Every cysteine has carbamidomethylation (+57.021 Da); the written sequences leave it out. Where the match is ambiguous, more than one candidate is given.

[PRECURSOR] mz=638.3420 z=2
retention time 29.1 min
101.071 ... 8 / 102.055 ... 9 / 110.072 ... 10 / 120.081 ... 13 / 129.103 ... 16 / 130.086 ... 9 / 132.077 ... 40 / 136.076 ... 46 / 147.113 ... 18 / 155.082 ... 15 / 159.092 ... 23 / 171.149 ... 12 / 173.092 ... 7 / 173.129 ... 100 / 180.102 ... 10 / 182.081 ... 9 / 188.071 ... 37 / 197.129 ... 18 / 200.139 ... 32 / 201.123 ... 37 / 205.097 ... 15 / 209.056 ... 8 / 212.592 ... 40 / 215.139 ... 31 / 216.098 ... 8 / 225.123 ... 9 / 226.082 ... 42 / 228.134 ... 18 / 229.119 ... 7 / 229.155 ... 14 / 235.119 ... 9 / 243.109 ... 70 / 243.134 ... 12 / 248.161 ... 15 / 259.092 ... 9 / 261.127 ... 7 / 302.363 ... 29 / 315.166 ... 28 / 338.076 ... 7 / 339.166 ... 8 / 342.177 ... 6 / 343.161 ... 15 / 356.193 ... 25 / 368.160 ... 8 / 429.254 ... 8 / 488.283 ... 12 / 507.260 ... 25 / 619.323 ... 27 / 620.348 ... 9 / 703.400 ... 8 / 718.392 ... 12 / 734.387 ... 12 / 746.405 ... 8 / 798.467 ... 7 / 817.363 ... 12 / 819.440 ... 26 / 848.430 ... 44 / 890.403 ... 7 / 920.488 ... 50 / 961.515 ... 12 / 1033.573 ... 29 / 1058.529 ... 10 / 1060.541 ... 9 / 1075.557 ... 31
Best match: NQLTTVMNQVK, 99%
Formula: C53H94N16O18S
Calculated mass: 1274.6653 Da
Precursor mass error: +3.3 ppm
Matched intensity: 29%
Backbone bonds with an ion: 7 of 10
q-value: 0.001
Precursor neutral mass: 1274.669 Da
Order not fixed by the main ion series: N1-Q2, N8-V10
Annotation:
101.071 ... 8 = imm. Q / 102.055 ... 9 = ? / 110.072 ... 10 = ? / 120.081 ... 13 = ? / 129.103 ... 16 = y(1)-H2O / 130.086 ... 9 = y(1)-NH3 / 132.077 ... 40 = ? / 136.076 ... 46 = ? / 147.113 ... 18 = y(1) / 155.082 ... 15 = ? / 159.092 ... 23 = ? / 171.149 ... 12 = ? / 173.092 ... 7 = ? / 173.129 ... 100 = ? / 180.102 ... 10 = ? / 182.081 ... 9 = ? / 188.071 ... 37 = ? / 197.129 ... 18 = ? / 200.139 ... 32 = ? / 201.123 ... 37 = ? / 205.097 ... 15 = ? / 209.056 ... 8 = ? / 212.592 ... 40 = ? / 215.139 ... 31 = ? / 216.098 ... 8 = ? / 225.123 ... 9 = ? / 226.082 ... 42 = b(2)-NH3 / 228.134 ... 18 = ? / 229.119 ... 7 = ? / 229.155 ... 14 = y(2)-NH3 / 235.119 ... 9 = ? / 243.109 ... 70 = b(2) / 243.134 ... 12 = ? / 248.161 ... 15 = ? / 259.092 ... 9 = ? / 261.127 ... 7 = ? / 302.363 ... 29 = ? / 315.166 ... 28 = ? / 338.076 ... 7 = ? / 339.166 ... 8 = b(3)-NH3 / 342.177 ... 6 = int(NQV) / 343.161 ... 15 = ? / 356.193 ... 25 = b(3) / 368.160 ... 8 = ? / 429.254 ... 8 = ? / 488.283 ... 12 = y(4) / 507.260 ... 25 = ? / 619.323 ... 27 = y(5) / 620.348 ... 9 = ? / 703.400 ... 8 = ? / 718.392 ... 12 = y(6) / 734.387 ... 12 = ? / 746.405 ... 8 = ? / 798.467 ... 7 = ? / 817.363 ... 12 = ? / 819.440 ... 26 = y(7) / 848.430 ... 44 = ? / 890.403 ... 7 = ? / 920.488 ... 50 = y(8) / 961.515 ... 12 = ? / 1033.573 ... 29 = y(9) / 1058.529 ... 10 = ? / 1060.541 ... 9 = ? / 1075.557 ... 31 = ?

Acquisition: Derived from Legionella pneumophila. The digest was prepared with trypsin. Recorded with HCD fragmentation (instrument: Q Exactive).